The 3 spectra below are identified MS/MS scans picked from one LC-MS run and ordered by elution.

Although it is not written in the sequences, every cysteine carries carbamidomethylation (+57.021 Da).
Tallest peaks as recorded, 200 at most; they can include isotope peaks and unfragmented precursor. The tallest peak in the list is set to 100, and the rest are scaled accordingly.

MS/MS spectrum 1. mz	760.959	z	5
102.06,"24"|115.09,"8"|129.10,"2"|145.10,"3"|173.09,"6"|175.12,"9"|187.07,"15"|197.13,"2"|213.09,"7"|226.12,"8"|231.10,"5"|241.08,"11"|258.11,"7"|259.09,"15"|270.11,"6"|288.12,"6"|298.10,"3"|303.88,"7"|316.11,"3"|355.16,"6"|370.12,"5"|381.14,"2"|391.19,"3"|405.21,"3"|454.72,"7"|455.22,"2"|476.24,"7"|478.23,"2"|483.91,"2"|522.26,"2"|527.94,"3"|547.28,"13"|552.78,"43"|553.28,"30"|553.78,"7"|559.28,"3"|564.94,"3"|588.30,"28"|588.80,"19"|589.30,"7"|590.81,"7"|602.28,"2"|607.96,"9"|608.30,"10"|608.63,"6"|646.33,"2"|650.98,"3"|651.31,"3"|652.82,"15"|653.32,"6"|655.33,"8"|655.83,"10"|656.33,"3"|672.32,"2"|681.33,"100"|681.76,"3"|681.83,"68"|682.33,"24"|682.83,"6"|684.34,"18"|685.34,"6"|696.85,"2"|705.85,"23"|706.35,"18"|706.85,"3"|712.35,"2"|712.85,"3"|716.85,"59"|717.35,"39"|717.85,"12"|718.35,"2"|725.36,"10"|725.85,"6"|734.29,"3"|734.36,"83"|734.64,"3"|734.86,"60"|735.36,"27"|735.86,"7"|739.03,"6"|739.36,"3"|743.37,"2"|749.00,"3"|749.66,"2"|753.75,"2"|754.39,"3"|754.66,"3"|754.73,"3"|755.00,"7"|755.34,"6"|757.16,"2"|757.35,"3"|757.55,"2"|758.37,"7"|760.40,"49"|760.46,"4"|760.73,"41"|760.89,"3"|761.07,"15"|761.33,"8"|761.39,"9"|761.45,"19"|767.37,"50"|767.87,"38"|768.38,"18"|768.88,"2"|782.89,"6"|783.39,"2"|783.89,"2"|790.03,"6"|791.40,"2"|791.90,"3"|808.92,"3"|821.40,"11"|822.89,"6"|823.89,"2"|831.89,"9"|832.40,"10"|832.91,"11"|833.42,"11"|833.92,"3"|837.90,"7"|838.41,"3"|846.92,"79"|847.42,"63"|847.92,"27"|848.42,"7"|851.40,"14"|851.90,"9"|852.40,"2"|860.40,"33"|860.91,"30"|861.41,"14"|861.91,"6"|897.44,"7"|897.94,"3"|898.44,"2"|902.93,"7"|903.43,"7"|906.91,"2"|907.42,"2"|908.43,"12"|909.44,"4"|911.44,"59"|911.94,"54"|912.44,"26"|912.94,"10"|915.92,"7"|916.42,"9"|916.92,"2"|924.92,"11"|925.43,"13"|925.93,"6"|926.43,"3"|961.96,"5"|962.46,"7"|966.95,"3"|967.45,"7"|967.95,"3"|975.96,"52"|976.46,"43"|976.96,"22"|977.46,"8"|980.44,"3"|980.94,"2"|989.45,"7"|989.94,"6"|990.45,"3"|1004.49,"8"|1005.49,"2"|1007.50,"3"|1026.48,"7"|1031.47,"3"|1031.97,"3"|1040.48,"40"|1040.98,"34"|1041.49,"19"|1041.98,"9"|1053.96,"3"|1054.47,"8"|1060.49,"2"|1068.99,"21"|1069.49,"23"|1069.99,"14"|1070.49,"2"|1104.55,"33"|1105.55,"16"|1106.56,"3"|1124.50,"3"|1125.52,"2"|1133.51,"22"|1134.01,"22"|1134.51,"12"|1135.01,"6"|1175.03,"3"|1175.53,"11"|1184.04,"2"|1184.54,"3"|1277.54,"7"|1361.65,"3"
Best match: ERQIAERPAEETGPQEEEGETAGEAPVSHHAATER at M+2 (98%)
Share of listed intensity explained: 86%
Protein match: Spectrin beta chain, erythrocytic (SPTB, P11277)
Fragment matches: 175.12 = y_1 | 405.21 = y_3 | 476.24 = y_4 | 547.28 = y_5 | 684.34 = y_6 | 821.40 = y_7 | 908.43 = y_8 | 454.72 = y_8 2+ | 1007.50 = y_9 | 1104.55 = y_10 | 552.78 = y_10 2+ | 588.30 = y_11 2+ | 652.82 = y_12 2+ | 1361.65 = y_13 | 681.33 = y_13 2+ | 716.85 = y_14 2+ | 478.23 = y_14 3+ | 767.37 = y_15 2+ | 831.89 = y_16 2+ | 860.40 = y_17 2+ | 924.92 = y_18 2+ | 989.45 = y_19 2+ | 1053.96 = y_20 2+ | 590.81 = b_10 2+ | 655.33 = b_11 2+ | 705.85 = b_12 2+ | 734.36 = b_13 2+ | 782.89 = b_14 2+ | 522.26 = b_14 3+ | 846.92 = b_15 2+ | 564.94 = b_15 3+ | 911.44 = b_16 2+ | 607.96 = b_16 3+ | 975.96 = b_17 2+ | 650.98 = b_17 3+ | 1040.48 = b_18 2+ | 1068.99 = b_19 2+ | 1133.51 = b_20 2+ | 1184.04 = b_21 2+ | 672.32 = y_13-H2O 2+ | 758.37 = y_15-H2O 2+ | 822.89 = y_16-H2O 2+ | 851.40 = y_17-H2O 2+ | 915.92 = y_18-H2O 2+ | 980.44 = y_19-H2O 2+ | 646.33 = b_11-H2O 2+ | 696.85 = b_12-H2O 2+ | 725.36 = b_13-H2O 2+ | 837.90 = b_15-H2O 2+ | 902.93 = b_16-NH3 2+ | 966.95 = b_17-H2O 2+ | 967.45 = b_17-NH3 2+ | 1031.47 = b_18-H2O 2+ | 1124.50 = b_20-H2O 2+ | 1175.03 = b_21-H2O 2+ | 1175.53 = b_21-NH3 2+ | 102.06 = a_1 | 145.10 = int TA-CO | 173.09 = int TA | 187.07 = int EG | 197.13 = int PV | 213.09 = int ET-H2O | 226.12 = int PQ | 231.10 = int ET | 241.08 = int EE-H2O | 258.11 = int QE | 259.09 = int EE | 270.11 = int ETG-H2O | 288.12 = int ETG | 298.10 = int EEG-H2O | 316.11 = int EEG | 355.16 = int PQE | 455.22 = y_8 2+ iso1 | 553.28 = y_10 2+ iso1 | 553.78 = y_10 2+ iso2 | 588.80 = y_11 2+ iso1 | 589.30 = y_11 2+ iso2 | 608.30 = b_16 3+ iso1 | 608.63 = b_16 3+ iso2 | 651.31 = b_17 3+ iso1 | 653.32 = y_12 2+ iso1 | 655.83 = b_11 2+ iso1 | 656.33 = b_11 2+ iso2 | 681.83 = y_13 2+ iso1 | 682.33 = y_13 2+ iso2 | 682.83 = y_13 2+ iso3 | 685.34 = y_6 iso1 | 706.35 = b_12 2+ iso1 | 706.85 = b_12 2+ iso2 | 717.35 = y_14 2+ iso1 | 717.85 = y_14 2+ iso2 | 718.35 = y_14 2+ iso3 | 725.85 = b_13-H2O 2+ iso1 | 734.86 = b_13 2+ iso1 | 735.36 = b_13 2+ iso2 | 735.86 = b_13 2+ iso3 | 767.87 = y_15 2+ iso1 | 768.38 = y_15 2+ iso2 | 768.88 = y_15 2+ iso3 | 783.39 = b_14 2+ iso1 | 832.40 = y_16 2+ iso1 | 838.41 = b_15-H2O 2+ iso1 | 847.42 = b_15 2+ iso1 | 847.92 = b_15 2+ iso2 | 848.42 = b_15 2+ iso3 | 851.90 = y_17-H2O 2+ iso1 | 852.40 = y_17-H2O 2+ iso2 | 860.91 = y_17 2+ iso1 | 861.41 = y_17 2+ iso2 | 861.91 = y_17 2+ iso3 | 903.43 = b_16-NH3 2+ iso1 | 909.44 = y_8 iso1 | 911.94 = b_16 2+ iso1 | 912.44 = b_16 2+ iso2 | 912.94 = b_16 2+ iso3 | 916.42 = y_18-H2O 2+ iso1 | 916.92 = y_18-H2O 2+ iso2 | 925.43 = y_18 2+ iso1 | 925.93 = y_18 2+ iso2 | 926.43 = y_18 2+ iso3 | 967.95 = b_17-NH3 2+ iso1 | 976.46 = b_17 2+ iso1 | 976.96 = b_17 2+ iso2 | 977.46 = b_17 2+ iso3 | 980.94 = y_19-H2O 2+ iso1 | 989.94 = y_19 2+ iso1 | 990.45 = y_19 2+ iso2 | 1031.97 = b_18-H2O 2+ iso1 | 1040.98 = b_18 2+ iso1 | 1041.49 = b_18 2+ iso2 | 1041.98 = b_18 2+ iso3 | 1054.47 = y_20 2+ iso1 | 1069.49 = b_19 2+ iso1 | 1069.99 = b_19 2+ iso2 | 1070.49 = b_19 2+ iso3 | 1105.55 = y_10 iso1 | 1106.56 = y_10 iso2 | 1134.01 = b_20 2+ iso1 | 1134.51 = b_20 2+ iso2 | 1135.01 = b_20 2+ iso3 | 1184.54 = b_21 2+ iso1

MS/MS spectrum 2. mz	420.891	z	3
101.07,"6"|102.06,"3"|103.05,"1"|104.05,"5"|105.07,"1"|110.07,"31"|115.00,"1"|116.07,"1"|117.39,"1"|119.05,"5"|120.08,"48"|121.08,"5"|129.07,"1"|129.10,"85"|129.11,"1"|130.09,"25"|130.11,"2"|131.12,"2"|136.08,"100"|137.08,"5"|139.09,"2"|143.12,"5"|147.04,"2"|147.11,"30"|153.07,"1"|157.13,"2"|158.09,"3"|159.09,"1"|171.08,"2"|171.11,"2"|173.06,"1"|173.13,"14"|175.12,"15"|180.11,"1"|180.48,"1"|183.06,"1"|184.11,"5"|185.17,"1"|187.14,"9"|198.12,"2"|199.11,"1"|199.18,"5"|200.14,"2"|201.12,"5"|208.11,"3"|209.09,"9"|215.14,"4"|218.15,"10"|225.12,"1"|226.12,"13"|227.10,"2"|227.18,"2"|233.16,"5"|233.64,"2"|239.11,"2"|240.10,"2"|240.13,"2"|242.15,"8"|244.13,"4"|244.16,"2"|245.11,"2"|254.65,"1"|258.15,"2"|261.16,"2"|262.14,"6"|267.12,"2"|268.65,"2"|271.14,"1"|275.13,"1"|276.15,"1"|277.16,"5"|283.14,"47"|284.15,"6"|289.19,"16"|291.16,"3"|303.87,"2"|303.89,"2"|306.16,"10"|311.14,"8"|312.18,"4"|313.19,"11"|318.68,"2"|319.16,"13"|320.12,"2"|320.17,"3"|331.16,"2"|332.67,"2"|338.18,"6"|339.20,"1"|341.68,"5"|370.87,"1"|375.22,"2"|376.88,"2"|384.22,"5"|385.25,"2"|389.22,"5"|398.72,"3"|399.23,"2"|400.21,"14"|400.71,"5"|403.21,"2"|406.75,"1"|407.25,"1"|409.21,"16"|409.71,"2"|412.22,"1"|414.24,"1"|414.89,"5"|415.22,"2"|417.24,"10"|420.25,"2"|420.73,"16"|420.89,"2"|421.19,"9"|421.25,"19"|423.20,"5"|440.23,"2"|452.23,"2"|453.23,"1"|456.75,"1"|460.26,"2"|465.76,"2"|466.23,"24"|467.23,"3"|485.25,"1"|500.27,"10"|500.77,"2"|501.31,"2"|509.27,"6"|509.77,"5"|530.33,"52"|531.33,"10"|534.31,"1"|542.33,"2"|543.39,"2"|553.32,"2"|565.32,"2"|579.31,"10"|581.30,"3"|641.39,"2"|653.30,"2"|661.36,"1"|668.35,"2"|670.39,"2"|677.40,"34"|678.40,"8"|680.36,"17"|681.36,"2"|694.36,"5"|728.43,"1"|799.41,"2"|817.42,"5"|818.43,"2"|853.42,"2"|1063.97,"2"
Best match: DKSLHTLFGDK (99%)
Share of listed intensity explained: 41%
Protein match: Albumin (ALB, P02768)
Fragment matches: 147.11 = y_1 | 262.14 = y_2 | 319.16 = y_3 | 466.23 = y_4 | 579.31 = y_5 | 680.36 = y_6 | 817.42 = y_7 | 409.21 = y_7 2+ | 465.76 = y_8 2+ | 509.27 = y_9 2+ | 244.13 = b_2 | 331.16 = b_3 | 581.30 = b_5 | 291.16 = b_5 2+ | 341.68 = b_6 2+ | 500.27 = b_9 2+ | 129.10 = y_1-H2O | 130.09 = y_1-NH3 | 245.11 = y_2-NH3 | 799.41 = y_7-H2O | 400.21 = y_7-H2O 2+ | 456.75 = y_8-H2O 2+ | 226.12 = b_2-H2O | 227.10 = b_2-NH3 | 332.67 = b_6-H2O 2+ | 389.22 = b_7-H2O 2+ | 414.89 = p-H2O 3+ | 420.89 = p 3+ | 320.12 = int FGD | 320.17 = int SLH-H2O | 338.18 = int SLH | 110.07 = imm(H) | 120.08 = imm(F) | 121.08 = imm(F) iso1 | 130.11 = y_1-H2O iso1 | 400.71 = y_7-H2O 2+ iso1 | 409.71 = y_7 2+ iso1 | 415.22 = p-H2O 3+ iso1 | 467.23 = y_4 iso1 | 500.77 = b_9 2+ iso1 | 509.77 = y_9 2+ iso1 | 681.36 = y_6 iso1 | 818.43 = y_7 iso1

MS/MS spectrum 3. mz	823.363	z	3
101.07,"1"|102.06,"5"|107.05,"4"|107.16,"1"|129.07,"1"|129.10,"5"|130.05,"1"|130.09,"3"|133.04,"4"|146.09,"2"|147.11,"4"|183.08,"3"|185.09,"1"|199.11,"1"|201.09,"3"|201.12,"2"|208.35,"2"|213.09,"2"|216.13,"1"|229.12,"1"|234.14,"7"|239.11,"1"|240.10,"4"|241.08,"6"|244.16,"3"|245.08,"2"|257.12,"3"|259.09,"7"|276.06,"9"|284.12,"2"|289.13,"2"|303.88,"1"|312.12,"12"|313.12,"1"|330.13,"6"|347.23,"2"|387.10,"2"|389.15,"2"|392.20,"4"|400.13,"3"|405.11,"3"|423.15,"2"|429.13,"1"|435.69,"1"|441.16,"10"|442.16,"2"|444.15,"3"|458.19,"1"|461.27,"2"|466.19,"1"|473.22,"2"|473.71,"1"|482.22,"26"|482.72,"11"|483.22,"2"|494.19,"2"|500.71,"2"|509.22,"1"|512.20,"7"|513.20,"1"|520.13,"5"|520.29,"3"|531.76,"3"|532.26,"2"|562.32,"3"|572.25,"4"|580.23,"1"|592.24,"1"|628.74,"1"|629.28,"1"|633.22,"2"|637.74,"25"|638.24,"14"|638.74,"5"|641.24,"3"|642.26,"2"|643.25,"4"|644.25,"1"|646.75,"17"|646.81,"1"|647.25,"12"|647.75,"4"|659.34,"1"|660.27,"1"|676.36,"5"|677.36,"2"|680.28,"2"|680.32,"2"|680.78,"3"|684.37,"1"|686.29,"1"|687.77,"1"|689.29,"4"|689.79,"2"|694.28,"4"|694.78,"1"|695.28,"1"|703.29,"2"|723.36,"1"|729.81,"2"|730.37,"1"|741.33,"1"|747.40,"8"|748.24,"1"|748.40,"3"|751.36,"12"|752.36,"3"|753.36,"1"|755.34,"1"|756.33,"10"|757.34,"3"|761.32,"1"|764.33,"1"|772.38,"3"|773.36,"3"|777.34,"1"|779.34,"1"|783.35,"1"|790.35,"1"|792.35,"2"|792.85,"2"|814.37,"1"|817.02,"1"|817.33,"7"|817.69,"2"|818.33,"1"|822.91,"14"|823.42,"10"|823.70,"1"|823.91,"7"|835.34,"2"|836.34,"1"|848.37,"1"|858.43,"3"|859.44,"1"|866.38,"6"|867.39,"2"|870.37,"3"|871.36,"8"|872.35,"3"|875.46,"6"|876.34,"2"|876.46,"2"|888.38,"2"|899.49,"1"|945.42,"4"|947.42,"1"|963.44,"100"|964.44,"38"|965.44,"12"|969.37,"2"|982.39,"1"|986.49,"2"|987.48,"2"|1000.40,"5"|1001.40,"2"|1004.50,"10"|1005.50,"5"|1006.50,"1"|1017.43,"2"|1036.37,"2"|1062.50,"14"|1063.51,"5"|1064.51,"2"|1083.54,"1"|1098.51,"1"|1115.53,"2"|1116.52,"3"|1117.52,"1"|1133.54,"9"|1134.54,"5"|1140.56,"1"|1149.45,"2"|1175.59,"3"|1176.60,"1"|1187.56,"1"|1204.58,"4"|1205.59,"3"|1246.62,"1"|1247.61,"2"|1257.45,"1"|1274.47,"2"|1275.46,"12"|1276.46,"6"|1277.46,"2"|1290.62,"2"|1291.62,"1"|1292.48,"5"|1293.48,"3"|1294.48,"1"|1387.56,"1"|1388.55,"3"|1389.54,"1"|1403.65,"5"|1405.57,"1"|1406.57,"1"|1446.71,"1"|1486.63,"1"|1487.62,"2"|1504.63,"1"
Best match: QQCKDIDECDIVPDACKGGMK at M+1 (99%)
Share of listed intensity explained: 65%
Protein match: EGF-containing fibulin-like extracellular matrix protein 1 (EFEMP1, Q12805)
Fragment matches: 147.11 = y_1 | 392.20 = y_4 | 520.29 = y_5 | 680.32 = y_6 | 751.36 = y_7 | 866.38 = y_8 | 963.44 = y_9 | 482.22 = y_9 2+ | 1062.50 = y_10 | 531.76 = y_10 2+ | 1175.59 = y_11 | 1290.62 = y_12 | 790.35 = y_14 2+ | 257.12 = b_2 | 660.27 = b_5 | 773.36 = b_6 | 888.38 = b_7 | 1017.43 = b_8 | 509.22 = b_8 2+ | 1292.48 = b_10 | 646.75 = b_10 2+ | 1405.57 = b_11 | 703.29 = b_11 2+ | 1504.63 = b_12 | 129.10 = y_1-H2O | 130.09 = y_1-NH3 | 848.37 = y_8-H2O | 945.42 = y_9-H2O | 473.22 = y_9-H2O 2+ | 239.11 = b_2-H2O | 240.10 = b_2-NH3 | 400.13 = b_3-NH3 | 642.26 = b_5-H2O | 643.25 = b_5-NH3 | 755.34 = b_6-H2O | 756.33 = b_6-NH3 | 870.37 = b_7-H2O | 871.36 = b_7-NH3 | 435.69 = b_7-H2O 2+ | 1000.40 = b_8-NH3 | 500.71 = b_8-NH3 2+ | 580.23 = b_9-H2O 2+ | 1274.47 = b_10-H2O | 1275.46 = b_10-NH3 | 637.74 = b_10-H2O 2+ | 1387.56 = b_11-H2O | 1388.55 = b_11-NH3 | 694.28 = b_11-H2O 2+ | 1486.63 = b_12-H2O | 1487.62 = b_12-NH3 | 792.35 = b_13-H2O 2+ | 101.07 = a_1 | 817.02 = p-H2O 3+ | 185.09 = int PD-CO | 201.12 = int DI-CO | 213.09 = int PD | 229.12 = int DI | 245.08 = int DE | 276.06 = int CD | 284.12 = int PDA | 289.13 = int CK | 387.10 = int DEC-H2O | 389.15 = int CDI | 405.11 = int DEC | 444.15 = int PDAC | 520.13 = int DECD | 572.25 = int PDACK | 102.06 = imm(E) | 133.04 = imm(C(cam)) | 473.71 = y_9-H2O 2+ iso1 | 482.72 = y_9 2+ iso1 | 483.22 = y_9 2+ iso2 | 532.26 = y_10 2+ iso1 | 638.24 = b_10-H2O 2+ iso1 | 638.74 = b_10-H2O 2+ iso2 | 644.25 = b_5-NH3 iso1 | 647.25 = b_10 2+ iso1 | 647.75 = b_10 2+ iso2 | 694.78 = b_11-H2O 2+ iso1 | 695.28 = b_11-H2O 2+ iso2 | 752.36 = y_7 iso1 | 757.34 = b_6-NH3 iso1 | 792.85 = b_13-H2O 2+ iso1 | 867.39 = y_8 iso1 | 964.44 = y_9 iso1 | 965.44 = y_9 iso2 | 1001.40 = b_8-NH3 iso1 | 1063.51 = y_10 iso1 | 1064.51 = y_10 iso2 | 1176.60 = y_11 iso1 | 1276.46 = b_10-NH3 iso1 | 1277.46 = b_10-NH3 iso2 | 1291.62 = y_12 iso1 | 1293.48 = b_10 iso1 | 1294.48 = b_10 iso2 | 1389.54 = b_11-NH3 iso1 | 1406.57 = b_11 iso1

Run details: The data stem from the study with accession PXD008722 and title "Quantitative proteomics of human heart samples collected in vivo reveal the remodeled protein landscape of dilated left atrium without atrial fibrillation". In terms of species, the sample is from Homo sapiens. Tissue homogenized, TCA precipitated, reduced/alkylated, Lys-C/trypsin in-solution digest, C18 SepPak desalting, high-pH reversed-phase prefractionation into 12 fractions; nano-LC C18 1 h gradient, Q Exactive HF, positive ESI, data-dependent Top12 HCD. Sample conditions: material: right atrium biopsy; clinical group: mitral valve regurgitation; fraction: 5. Proteins were cut into peptides with trypsin. Fragmentation mode: HCD.